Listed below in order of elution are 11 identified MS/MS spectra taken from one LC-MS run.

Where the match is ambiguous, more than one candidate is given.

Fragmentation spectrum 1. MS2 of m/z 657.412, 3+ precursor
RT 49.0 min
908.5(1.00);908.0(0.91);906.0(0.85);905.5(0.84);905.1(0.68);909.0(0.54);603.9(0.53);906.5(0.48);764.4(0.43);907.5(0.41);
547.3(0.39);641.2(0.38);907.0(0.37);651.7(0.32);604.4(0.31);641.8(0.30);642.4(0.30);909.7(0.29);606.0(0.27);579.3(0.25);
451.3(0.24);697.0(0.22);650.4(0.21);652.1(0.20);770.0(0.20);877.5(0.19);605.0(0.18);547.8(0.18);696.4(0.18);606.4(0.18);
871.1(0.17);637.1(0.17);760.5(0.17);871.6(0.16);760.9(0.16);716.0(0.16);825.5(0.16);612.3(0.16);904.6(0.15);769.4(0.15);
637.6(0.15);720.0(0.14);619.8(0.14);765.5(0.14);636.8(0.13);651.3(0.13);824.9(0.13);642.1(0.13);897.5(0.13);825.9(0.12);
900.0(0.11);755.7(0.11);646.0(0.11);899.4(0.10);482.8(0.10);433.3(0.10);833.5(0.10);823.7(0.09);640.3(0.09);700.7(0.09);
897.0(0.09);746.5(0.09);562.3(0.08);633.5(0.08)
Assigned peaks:
m/z 451.3: y1
m/z 579.3: y2
m/z 650.4: y3
m/z 764.4: y4
m/z 877.5: y5
m/z 720.0: y7++
m/z 769.4: y8++
m/z 547.3: b4++
m/z 603.9: b5++
m/z 696.4: b7++
m/z 433.3: b1 or y1-H2O
m/z 760.5: b8++ or y8-H2O++
m/z 765.5: y4 isotope
Best hit: [+304.2071]-QVK[+304.2071]EINAQK[+304.2071]
Match confidence: 0.99

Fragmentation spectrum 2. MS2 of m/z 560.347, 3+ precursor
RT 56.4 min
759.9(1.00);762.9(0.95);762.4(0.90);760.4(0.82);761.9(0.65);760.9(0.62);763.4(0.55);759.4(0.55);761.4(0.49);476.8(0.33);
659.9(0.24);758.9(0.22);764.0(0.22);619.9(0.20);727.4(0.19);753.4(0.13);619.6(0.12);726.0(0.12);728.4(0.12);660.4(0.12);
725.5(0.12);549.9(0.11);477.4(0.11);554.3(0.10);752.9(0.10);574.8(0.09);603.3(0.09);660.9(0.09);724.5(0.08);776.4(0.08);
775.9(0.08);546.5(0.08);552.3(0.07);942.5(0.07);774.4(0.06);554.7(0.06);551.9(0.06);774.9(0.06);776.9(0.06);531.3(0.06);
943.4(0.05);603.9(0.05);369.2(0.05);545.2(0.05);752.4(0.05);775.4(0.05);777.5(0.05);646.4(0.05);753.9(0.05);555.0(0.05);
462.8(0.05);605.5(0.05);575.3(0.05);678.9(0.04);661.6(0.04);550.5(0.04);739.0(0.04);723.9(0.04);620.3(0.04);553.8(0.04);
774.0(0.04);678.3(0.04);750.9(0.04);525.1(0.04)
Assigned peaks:
m/z 531.3: y4
m/z 727.4: y6
m/z 942.5: y8
m/z 476.8: b3++
m/z 574.8: b5++
m/z 603.3: b6++
m/z 659.9: b7++
m/z 753.4: b8++
m/z 554.3: prec-H2O+++
m/z 728.4: y6 isotope
Best hit: [+304.2071]-K[+304.2071]SQPVGLWR
Match confidence: 0.90

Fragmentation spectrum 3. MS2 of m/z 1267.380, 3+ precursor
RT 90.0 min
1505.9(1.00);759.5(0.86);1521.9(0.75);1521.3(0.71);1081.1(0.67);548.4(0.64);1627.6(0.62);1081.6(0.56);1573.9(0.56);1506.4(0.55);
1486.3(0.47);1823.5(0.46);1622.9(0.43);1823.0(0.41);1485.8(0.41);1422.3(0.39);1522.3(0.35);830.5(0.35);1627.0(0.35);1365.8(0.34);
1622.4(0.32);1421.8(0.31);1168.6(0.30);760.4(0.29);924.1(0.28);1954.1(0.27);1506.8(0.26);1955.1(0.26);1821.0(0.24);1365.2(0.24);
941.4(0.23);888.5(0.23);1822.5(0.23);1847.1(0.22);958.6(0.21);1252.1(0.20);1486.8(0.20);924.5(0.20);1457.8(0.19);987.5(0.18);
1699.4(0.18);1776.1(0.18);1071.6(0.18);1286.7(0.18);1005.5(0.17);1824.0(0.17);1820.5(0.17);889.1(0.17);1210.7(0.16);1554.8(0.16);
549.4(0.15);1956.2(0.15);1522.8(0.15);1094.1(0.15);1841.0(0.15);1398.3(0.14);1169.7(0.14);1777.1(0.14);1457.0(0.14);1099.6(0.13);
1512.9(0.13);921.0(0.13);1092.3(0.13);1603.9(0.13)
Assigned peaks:
m/z 548.4: y2
m/z 759.5: y4
m/z 830.5: y5
m/z 958.6: y6
m/z 1071.6: y7
m/z 1286.7: y9
m/z 1776.1: y11
m/z 888.5: y11++
m/z 1847.1: y12
m/z 924.1: y12++
m/z 1398.3: y20++
m/z 1699.4: y26++
m/z 1005.5: b7
m/z 1168.6: b8
m/z 1841.0: b14
m/z 921.0: b14++
m/z 1954.1: b15
m/z 1365.2: b20++
m/z 1422.3: b21++
m/z 1486.3: b22++
m/z 1521.3: b23++
m/z 1627.0: b25++
m/z 941.4: y6-NH3
m/z 987.5: b7-H2O
m/z 1094.1: y15++ or y25-H2O+++
m/z 549.4: y2 isotope
m/z 760.4: y4 isotope
m/z 1169.7: b8 isotope
m/z 1777.1: y11 isotope
m/z 1955.1: b15 isotope
Best hit: [+304.2071]-VVSQSSIYSQTENLIAGK[+304.2071]SQIQAPNPK[+304.2071]
Match confidence: 0.99

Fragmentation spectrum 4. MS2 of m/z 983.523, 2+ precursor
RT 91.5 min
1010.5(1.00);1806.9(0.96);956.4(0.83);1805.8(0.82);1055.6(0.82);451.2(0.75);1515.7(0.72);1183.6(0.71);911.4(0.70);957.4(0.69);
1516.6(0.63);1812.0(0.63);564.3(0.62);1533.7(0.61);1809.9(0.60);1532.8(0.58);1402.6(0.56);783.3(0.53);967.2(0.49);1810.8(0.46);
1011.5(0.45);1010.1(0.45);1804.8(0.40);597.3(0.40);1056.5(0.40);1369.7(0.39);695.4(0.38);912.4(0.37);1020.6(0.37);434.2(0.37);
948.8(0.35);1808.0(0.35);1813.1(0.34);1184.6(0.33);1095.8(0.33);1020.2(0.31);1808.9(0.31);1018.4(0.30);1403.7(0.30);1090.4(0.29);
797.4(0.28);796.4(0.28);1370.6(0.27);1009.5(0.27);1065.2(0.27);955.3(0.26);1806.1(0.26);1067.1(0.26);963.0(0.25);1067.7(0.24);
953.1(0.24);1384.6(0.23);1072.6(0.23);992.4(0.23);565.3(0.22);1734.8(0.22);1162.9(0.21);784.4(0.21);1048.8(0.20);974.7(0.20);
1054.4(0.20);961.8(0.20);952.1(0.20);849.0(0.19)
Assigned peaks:
m/z 451.2: y1
m/z 564.3: y2
m/z 695.4: y3
m/z 796.4: y4
m/z 956.4: y5
m/z 1055.6: y6
m/z 1183.6: y7
m/z 1369.7: y8
m/z 1532.8: y9
m/z 434.2: b1
m/z 597.3: b2
m/z 783.3: b3
m/z 911.4: b4
m/z 1010.5: b5
m/z 1402.6: b8
m/z 1515.7: b9
m/z 992.4: b5-H2O
m/z 1384.6: b8-H2O
m/z 974.7: prec-H2O++
m/z 565.3: y2 isotope
m/z 784.4: b3 isotope
m/z 912.4: b4 isotope
m/z 1011.5: b5 isotope
m/z 1056.5: y6 isotope
m/z 1184.6: y7 isotope
m/z 1370.6: y8 isotope
m/z 1403.7: b8 isotope
m/z 1516.6: b9 isotope
m/z 1533.7: y9 isotope
Best hit: [+304.2071]-EYWQVC[+57.0215]TMLK[+304.2071]
Match confidence: 0.99

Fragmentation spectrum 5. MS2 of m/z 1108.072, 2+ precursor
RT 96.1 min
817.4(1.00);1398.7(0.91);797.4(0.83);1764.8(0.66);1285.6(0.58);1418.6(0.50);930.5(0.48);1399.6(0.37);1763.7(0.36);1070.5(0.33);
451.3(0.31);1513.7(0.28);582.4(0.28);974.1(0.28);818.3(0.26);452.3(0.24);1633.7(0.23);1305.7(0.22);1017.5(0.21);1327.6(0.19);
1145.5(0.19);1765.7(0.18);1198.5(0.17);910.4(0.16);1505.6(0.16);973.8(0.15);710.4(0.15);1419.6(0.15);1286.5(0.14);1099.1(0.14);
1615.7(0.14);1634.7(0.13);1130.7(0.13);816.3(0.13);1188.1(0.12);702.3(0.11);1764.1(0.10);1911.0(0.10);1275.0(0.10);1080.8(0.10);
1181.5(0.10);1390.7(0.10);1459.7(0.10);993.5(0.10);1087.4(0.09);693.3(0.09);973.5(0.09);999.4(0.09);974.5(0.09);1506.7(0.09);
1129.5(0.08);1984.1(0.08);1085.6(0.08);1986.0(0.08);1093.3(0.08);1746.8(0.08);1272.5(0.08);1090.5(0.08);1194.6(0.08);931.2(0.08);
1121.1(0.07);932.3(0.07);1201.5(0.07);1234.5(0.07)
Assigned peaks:
m/z 451.3: y1
m/z 582.4: y2
m/z 710.4: y3
m/z 797.4: y4
m/z 910.4: y5
m/z 1070.5: y6
m/z 1198.5: y7
m/z 1285.6: y8
m/z 1398.7: y9
m/z 1513.7: y10
m/z 1763.7: y12
m/z 702.3: b3
m/z 817.4: b4
m/z 930.5: b5
m/z 1017.5: b6
m/z 1145.5: b7
m/z 1305.7: b8
m/z 1418.6: b9
m/z 1505.6: b10
m/z 1633.7: b11
m/z 1764.8: b12
m/z 693.3: y3-NH3
m/z 1181.5: y7-NH3
m/z 999.4: b6-H2O
m/z 1615.7: b11-H2O
m/z 1099.1: prec-H2O++
m/z 818.3: b4 isotope
m/z 1286.5: y8 isotope
m/z 1399.6: y9 isotope
m/z 1419.6: b9 isotope
m/z 1506.7: b10 isotope
m/z 1634.7: b11 isotope
m/z 1765.7: b12 isotope
Best hit: [+304.2071]-FSYDLSQC[+57.0215]ISQMK[+304.2071]
Match confidence: 0.99

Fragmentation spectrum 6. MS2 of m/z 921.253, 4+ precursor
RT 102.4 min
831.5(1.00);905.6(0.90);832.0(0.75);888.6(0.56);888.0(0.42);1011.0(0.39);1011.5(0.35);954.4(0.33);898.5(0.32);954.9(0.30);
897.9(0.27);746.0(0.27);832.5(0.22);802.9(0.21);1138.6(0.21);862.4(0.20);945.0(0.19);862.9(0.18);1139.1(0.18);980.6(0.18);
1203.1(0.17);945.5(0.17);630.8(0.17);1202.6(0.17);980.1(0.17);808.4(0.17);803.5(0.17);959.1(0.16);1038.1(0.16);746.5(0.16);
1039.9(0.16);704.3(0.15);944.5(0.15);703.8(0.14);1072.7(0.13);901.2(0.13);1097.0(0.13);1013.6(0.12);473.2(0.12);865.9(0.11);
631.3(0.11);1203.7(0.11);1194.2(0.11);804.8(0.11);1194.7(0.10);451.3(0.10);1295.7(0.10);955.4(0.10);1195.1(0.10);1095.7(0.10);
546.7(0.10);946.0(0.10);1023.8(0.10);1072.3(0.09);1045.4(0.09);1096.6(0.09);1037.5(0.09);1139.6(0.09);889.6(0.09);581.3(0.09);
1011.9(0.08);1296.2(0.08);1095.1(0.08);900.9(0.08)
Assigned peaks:
m/z 831.5: y12++
m/z 888.0: y13++
m/z 944.5: y14++
m/z 980.1: y15++
m/z 1037.5: y16++
m/z 1095.1: y17++
m/z 1138.6: y18++
m/z 1202.6: y19++
m/z 1295.7: y21++
m/z 959.1: y23+++
m/z 808.4: b4
m/z 945.5: b5
m/z 473.2: b5++
m/z 546.7: b6++
m/z 862.4: b12++
m/z 897.9: b13++
m/z 954.4: b14++
m/z 1011.0: b15++
m/z 1194.7: b19++
Best hit: [+304.2071]-ENFLHM[+15.9949]SVQSDDALLGNPVNFTVILK[+304.2071]R
Match confidence: 0.99

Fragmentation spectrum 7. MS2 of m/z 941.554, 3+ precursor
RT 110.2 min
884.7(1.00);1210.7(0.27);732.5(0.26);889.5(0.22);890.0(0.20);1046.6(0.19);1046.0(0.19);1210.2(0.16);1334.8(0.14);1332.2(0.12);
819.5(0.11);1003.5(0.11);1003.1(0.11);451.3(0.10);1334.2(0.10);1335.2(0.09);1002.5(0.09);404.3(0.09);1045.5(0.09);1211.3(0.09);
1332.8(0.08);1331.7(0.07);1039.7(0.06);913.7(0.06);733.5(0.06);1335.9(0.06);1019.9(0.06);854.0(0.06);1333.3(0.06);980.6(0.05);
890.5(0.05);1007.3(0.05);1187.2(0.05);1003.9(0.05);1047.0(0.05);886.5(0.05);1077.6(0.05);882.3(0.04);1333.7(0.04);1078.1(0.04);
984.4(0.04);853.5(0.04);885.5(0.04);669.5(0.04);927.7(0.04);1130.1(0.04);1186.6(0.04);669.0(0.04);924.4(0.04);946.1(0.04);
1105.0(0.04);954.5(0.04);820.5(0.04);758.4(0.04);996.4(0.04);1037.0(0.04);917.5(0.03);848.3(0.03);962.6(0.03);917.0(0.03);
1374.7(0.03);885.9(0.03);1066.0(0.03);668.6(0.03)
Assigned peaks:
m/z 451.3: y1
m/z 732.5: y4
m/z 819.5: y5
m/z 1045.5: y7
m/z 853.5: y12++
m/z 1105.0: y17++
m/z 1210.2: y19++
m/z 404.3: b1
m/z 758.4: b11++
m/z 889.5: b13++
m/z 946.1: b14++
m/z 1003.1: b15++
m/z 1046.6: b16++
m/z 1130.1: b18++
m/z 1186.6: b19++
m/z 733.5: y4 isotope
m/z 820.5: y5 isotope
Best hit: [+304.2071]-VPISLSTDRLEFDLLSPAIK[+304.2071]
Match confidence: 0.99

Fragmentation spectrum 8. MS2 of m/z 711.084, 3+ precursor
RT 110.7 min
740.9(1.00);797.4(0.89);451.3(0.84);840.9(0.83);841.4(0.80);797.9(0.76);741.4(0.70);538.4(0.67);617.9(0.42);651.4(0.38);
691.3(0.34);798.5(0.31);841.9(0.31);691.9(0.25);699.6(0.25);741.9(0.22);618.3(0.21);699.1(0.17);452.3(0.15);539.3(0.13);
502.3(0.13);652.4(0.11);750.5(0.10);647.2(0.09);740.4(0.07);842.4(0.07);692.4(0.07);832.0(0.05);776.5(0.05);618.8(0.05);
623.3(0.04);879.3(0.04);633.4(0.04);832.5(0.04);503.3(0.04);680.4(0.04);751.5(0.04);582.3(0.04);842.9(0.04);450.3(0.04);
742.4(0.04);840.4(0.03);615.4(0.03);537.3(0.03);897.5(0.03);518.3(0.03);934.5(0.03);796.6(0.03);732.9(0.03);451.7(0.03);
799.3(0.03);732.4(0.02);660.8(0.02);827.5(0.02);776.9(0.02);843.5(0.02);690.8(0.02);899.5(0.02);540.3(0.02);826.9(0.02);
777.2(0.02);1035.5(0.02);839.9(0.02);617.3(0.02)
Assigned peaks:
m/z 451.3: y1
m/z 538.4: y2
m/z 651.4: y3
m/z 750.5: y4
m/z 897.5: y5
m/z 1035.5: b6
m/z 617.9: b8++
m/z 691.3: b9++
m/z 740.9: b10++
m/z 797.4: b11++
m/z 840.9: b12++
m/z 633.4: y3-H2O
m/z 647.2: b3-H2O
m/z 539.3: y2 isotope
m/z 652.4: y3 isotope
m/z 751.5: y4 isotope
Best hit: [+304.2071]-NVFQLEQAFVLSK[+304.2071]
Match confidence: 0.99

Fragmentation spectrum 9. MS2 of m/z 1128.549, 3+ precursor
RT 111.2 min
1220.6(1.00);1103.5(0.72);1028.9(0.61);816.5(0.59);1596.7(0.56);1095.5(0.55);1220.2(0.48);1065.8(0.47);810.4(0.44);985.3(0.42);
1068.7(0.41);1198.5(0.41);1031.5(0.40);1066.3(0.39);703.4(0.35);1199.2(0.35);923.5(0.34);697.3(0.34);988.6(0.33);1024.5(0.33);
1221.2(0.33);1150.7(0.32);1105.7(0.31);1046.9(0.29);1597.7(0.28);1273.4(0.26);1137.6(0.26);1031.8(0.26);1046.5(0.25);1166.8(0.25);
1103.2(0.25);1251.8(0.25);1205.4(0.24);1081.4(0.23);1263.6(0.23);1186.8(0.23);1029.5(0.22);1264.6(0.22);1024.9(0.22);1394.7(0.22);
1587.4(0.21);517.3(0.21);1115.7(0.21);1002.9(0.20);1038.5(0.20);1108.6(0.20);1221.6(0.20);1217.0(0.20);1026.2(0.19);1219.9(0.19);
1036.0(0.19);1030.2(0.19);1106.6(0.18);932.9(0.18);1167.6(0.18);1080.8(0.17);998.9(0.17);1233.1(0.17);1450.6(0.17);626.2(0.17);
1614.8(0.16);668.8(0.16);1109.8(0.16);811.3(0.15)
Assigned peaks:
m/z 626.2: y5
m/z 697.3: y6
m/z 810.4: y7
m/z 923.5: y8
m/z 1024.5: y9
m/z 1095.5: y10
m/z 1198.5: y22++
m/z 517.3: b2
m/z 703.4: b3
m/z 816.5: b4
m/z 988.6: b6
m/z 1263.6: b8
m/z 1394.7: b9
m/z 1596.7: b11
m/z 811.3: y7 isotope
m/z 1264.6: b8 isotope
m/z 1597.7: b11 isotope
Best hit: [+304.2071]-VLWLGDC[+57.0215]DMSDSSC[+57.0215]SSLAATLLANHSLR
Match confidence: 0.99

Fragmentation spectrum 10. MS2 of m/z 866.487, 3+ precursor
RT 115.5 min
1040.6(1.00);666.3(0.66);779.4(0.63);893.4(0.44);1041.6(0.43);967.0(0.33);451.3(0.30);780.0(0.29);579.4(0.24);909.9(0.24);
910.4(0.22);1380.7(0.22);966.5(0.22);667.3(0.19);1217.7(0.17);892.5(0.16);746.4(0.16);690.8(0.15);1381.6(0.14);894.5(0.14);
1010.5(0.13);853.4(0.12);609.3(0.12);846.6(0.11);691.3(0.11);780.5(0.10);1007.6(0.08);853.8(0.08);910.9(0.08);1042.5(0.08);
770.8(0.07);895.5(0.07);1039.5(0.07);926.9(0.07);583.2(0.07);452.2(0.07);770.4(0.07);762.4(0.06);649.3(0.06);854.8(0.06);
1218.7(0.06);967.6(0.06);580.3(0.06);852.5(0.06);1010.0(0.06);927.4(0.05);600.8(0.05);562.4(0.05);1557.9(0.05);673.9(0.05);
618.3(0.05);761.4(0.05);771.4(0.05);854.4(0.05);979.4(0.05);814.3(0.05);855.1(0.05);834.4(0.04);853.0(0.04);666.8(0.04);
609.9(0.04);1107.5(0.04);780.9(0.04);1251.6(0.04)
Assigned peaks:
m/z 451.3: y1
m/z 579.4: y2
m/z 666.3: y3
m/z 779.4: y4
m/z 892.5: y5
m/z 1007.6: y6
m/z 1217.7: y8
m/z 609.3: y8++
m/z 673.9: y9++
m/z 1557.9: y11
m/z 853.0: y12++
m/z 618.3: b3
m/z 746.4: b5
m/z 893.4: b6
m/z 1040.6: b7
m/z 1251.6: b9
m/z 1380.7: b10
m/z 690.8: b10++
m/z 909.9: b14++
m/z 967.0: b15++
m/z 1010.5: b16++
m/z 562.4: y2-NH3
m/z 649.3: y3-NH3
m/z 761.4: y4-H2O
m/z 762.4: y4-NH3
m/z 770.4: y11-H2O++
m/z 452.2: y1 isotope
m/z 580.3: y2 isotope
m/z 894.5: b6 isotope
m/z 1041.6: b7 isotope
m/z 1218.7: y8 isotope
m/z 1381.6: b10 isotope
Best hit: [+304.2071]-VVDGAFFPNEPLDLLSQK[+304.2071]
Match confidence: 0.99

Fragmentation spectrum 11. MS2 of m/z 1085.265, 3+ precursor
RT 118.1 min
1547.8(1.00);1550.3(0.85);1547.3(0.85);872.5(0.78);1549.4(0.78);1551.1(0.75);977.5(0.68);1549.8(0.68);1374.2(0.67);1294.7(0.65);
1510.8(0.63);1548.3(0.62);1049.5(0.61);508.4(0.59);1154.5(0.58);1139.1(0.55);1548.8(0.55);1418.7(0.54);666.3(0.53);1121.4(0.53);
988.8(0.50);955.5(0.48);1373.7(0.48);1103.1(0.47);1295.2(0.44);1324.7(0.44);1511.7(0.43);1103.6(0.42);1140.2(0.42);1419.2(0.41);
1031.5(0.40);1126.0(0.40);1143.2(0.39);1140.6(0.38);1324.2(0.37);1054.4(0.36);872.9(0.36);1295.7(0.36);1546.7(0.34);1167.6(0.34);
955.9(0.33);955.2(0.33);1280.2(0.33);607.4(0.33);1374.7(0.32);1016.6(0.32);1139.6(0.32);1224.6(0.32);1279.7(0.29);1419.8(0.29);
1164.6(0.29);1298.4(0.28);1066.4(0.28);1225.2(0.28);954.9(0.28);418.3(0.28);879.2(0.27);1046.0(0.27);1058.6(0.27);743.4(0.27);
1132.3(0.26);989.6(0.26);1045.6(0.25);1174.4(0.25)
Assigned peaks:
m/z 508.4: y2
m/z 607.4: y3
m/z 1049.5: y7
m/z 1164.6: y8
m/z 872.5: y10++
m/z 1139.1: y15++
m/z 1294.7: y18++
m/z 1418.7: y20++
m/z 418.3: b1
m/z 666.3: b3
m/z 977.5: b6
m/z 1510.8: b11
m/z 1046.0: b13++
m/z 1103.1: b14++
m/z 1167.6: b15++
m/z 1224.6: b16++
m/z 1324.2: b18++
m/z 1374.2: b19++
m/z 1511.7: b11 isotope
Best hit: [+304.2071]-ITFPVDFVTADK[+304.2071]FDENAQVGK[+304.2071]
Match confidence: 0.99

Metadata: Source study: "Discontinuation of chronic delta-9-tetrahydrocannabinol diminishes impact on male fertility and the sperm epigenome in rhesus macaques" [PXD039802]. The sample originates from Macaca mulatta. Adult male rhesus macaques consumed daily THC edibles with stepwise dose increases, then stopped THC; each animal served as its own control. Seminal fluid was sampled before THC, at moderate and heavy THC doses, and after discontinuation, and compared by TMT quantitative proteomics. Conditions of this sample: run type: fraction series; material: seminal fluid; mixed conditions: pre-THC, moderate THC, heavy THC and post-discontinuation samples plus pooled reference. Protease for the digest: trypsin. MS used: Orbitrap Fusion. Fragment masses are of low resolution, good to about 0.5 m/z.